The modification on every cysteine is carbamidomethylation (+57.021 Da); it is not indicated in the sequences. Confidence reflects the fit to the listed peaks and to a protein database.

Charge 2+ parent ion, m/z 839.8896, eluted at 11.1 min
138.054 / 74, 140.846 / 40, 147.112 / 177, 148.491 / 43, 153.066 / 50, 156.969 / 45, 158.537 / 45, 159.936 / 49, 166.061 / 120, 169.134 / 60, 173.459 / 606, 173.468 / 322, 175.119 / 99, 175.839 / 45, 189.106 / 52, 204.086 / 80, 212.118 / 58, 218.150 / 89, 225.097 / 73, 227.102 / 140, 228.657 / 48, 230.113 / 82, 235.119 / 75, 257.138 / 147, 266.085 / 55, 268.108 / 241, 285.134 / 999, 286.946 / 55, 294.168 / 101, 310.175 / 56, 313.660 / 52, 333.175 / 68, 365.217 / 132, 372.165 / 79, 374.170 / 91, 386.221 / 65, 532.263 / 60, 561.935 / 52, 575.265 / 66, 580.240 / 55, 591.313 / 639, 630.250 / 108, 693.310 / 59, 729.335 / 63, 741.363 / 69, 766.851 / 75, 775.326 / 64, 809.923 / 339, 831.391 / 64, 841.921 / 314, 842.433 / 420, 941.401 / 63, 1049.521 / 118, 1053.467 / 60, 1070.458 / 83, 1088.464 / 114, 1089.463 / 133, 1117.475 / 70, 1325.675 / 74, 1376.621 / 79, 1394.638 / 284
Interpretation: FHSEETKNDPEFAK - 99%
Mods: none
Theoretical neutral mass: 1677.7635 Da
Error: +0.7 ppm
Share of listed intensity explained: 40%
Backbone bonds with an ion: 7 of 13
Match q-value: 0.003
Precursor neutral mass: 1677.765 Da
Residues whose order the peaks leave open: F1-H2, T6-D9, P10-E11
Fragment matches: 147.112 [y1+], 218.150 [y2+], 257.138 [a2+], 285.134 [b2+], 365.217 [y3+], 372.165 [b3+], 374.170 [internal PEF], 591.313 [y5+], 630.250 [b5+], 1049.521 [y9+], 1070.458 [b9-H2O+], 1088.464 [b9+], 1089.463 [b9+ isotope], 1376.621 [y12-H2O+], 1394.638 [y12+]

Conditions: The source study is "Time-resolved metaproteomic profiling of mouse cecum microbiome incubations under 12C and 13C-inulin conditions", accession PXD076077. Mouse cecal microbial communities were incubated anaerobically in diluted medium with inulin, either unlabeled or uniformly 13C-labeled, to trace substrate assimilation into proteins by proteomic stable isotope probing. Samples were taken over a 24-hour time course (0–24 h) with biological replicates and analysed by label-free metaproteomics. The sample was digested using trypsin. MS/MS on Orbitrap Fusion, fragmentation by HCD.